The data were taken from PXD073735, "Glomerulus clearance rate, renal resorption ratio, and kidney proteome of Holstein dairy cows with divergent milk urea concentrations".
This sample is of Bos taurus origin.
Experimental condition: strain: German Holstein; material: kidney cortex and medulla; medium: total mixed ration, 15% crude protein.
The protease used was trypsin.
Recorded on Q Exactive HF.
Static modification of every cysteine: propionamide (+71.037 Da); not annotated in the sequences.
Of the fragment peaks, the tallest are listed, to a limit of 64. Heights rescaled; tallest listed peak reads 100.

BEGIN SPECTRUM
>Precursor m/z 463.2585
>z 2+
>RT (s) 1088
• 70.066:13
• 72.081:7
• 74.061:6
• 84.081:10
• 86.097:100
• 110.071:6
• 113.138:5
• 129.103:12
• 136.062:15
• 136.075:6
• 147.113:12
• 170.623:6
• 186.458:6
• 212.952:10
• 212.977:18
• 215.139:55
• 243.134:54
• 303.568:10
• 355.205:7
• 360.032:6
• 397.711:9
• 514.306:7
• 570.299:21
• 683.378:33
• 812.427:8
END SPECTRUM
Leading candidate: IEISQHAK
Confidence in the match: very high, 99%
Chemical formula: C40H68N12O13 | Explained intensity: 74% | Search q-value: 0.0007 | Measured neutral mass: 924.502 Da | Order taken from the database: S4-Q5, H6-A7
Fragment matches:
m/z 84.081: imm(K-NH3)
m/z 86.097: imm(L/I)
m/z 110.071: imm(H)
m/z 129.103: y1-H2O
m/z 147.113: y1
m/z 215.139: a2
m/z 243.134: b2
m/z 355.205: y3
m/z 397.711: y7-H2O++
m/z 570.299: y5
m/z 683.378: y6
m/z 812.427: y7